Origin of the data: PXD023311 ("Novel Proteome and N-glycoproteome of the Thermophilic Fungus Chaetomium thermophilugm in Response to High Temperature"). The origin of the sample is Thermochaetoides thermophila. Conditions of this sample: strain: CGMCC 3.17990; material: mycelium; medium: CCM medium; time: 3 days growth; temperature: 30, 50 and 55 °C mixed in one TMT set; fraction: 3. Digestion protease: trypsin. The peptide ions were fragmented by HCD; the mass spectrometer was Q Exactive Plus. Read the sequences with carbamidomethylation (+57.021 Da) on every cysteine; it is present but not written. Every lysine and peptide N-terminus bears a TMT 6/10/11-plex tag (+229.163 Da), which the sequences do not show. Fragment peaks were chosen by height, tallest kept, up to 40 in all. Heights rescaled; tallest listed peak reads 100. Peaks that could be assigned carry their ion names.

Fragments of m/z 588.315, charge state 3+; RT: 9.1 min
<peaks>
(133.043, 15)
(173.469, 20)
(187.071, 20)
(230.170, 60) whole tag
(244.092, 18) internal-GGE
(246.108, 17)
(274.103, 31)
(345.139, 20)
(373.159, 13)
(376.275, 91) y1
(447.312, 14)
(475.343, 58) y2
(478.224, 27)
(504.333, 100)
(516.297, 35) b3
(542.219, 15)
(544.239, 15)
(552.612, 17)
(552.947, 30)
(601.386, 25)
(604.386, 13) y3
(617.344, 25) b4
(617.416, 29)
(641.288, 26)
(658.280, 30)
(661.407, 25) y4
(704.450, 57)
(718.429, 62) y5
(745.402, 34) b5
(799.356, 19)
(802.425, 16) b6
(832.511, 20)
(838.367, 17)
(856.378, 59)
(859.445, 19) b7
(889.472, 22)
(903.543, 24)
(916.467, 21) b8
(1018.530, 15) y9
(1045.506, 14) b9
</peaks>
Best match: TGQTQGGGEGGEVK
Conf.: 0.99
PTMs: only the fixed ones; Cleavages seen: 11 of 13; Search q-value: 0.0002; Source protein: NECAP PHear domain-containing protein (CTHT_0030630, G0S443); Species: Chaetomium thermophilum; Observed mass: 1761.923 Da; Order not fixed by the main ion series: T1-Q3